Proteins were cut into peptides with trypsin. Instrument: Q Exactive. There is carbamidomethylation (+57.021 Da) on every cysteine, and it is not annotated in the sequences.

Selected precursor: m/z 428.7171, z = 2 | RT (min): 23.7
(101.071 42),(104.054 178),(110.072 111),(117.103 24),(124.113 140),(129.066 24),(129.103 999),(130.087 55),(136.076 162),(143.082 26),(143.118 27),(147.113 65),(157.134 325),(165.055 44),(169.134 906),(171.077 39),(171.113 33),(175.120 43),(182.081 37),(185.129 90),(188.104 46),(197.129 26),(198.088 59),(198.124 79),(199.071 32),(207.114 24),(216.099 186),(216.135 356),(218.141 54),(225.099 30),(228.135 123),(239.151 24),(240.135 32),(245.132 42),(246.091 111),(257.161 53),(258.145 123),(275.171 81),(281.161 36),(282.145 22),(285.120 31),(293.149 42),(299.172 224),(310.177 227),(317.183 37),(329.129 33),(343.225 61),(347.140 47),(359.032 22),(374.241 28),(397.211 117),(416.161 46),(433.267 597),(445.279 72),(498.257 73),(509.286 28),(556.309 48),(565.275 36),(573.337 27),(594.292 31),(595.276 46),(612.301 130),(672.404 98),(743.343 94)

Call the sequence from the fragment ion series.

The neutral mass of the precursor (m/z 428.7171, 2+) is 855.420 Da.

y ions read from the C-terminal end; the starting point is water plus a proton (19.018):
y1 182.081: +163.063 = Y
y2 310.177: +128.096 = K
y3 397.211: +87.034 = S
y4 498.257: +101.046 = T
y5 612.301: +114.044 = N
y6 743.343: +131.042 = M
The gap from the last y ion to the whole peptide (MH+) is 113.08, which corresponds to L/I

Peptide: IMNTSKY | calculated mass: 855.416 Da. Telling L from I takes more than these masses.

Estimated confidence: very high
Marked peaks:
imm(M): 104.054
imm(Y): 136.076
y1: 182.081
b2: 245.132
y2-NH3: 293.149
y2: 310.177
y3: 397.211
y4: 498.257
y5-H2O: 594.292
y5-NH3: 595.276
y5: 612.301
y6: 743.343
Probable second peptide in the scan: AIVQAVQK/2 at m/z 428.77, with y1 147.113, b2 185.129, y2 275.171, y3 374.241, y4 445.279, y5 573.337, y6 672.404